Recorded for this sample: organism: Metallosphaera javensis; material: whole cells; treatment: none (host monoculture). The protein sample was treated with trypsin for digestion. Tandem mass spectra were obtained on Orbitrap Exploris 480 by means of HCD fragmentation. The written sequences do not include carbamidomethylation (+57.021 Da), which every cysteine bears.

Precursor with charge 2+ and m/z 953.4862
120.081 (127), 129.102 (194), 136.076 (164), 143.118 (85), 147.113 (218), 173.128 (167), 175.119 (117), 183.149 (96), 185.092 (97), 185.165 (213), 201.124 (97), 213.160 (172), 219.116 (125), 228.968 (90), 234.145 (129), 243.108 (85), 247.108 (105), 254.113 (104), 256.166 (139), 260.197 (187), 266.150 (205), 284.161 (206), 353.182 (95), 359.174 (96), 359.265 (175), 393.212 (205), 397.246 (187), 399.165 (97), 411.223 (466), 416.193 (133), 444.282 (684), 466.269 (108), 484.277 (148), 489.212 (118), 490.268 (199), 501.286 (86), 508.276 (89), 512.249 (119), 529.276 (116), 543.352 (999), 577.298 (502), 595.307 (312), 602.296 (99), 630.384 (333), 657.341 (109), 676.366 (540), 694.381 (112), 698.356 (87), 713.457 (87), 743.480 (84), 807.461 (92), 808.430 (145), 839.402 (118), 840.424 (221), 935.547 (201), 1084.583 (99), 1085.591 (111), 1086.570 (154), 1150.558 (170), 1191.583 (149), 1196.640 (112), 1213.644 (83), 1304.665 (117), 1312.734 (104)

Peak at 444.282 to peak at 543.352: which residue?
Delta = 99.070; match: valine (V) (residue mass 99.068).

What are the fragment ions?
543.352 y5, 444.282 y4, 147.113 y1, 129.102 y1-H2O, 397.246 int. VPLS, 1191.583 y11, 234.145 y2, 219.116 a2, 489.212 b4, 1304.665 y12, 247.108 b2, 602.296 b5, 698.356 b6-NH3, 713.457 y7

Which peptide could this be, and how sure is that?
M[Oxidation]VNQLLSEM[Oxidation]DGIVPLSK
Reliability: firm, 99%

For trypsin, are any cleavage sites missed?
Missed sites: 0.

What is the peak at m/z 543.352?
You are looking at y5 at m/z 543.352, which corresponds to the last 5 residues (VPLSK), charge 1+.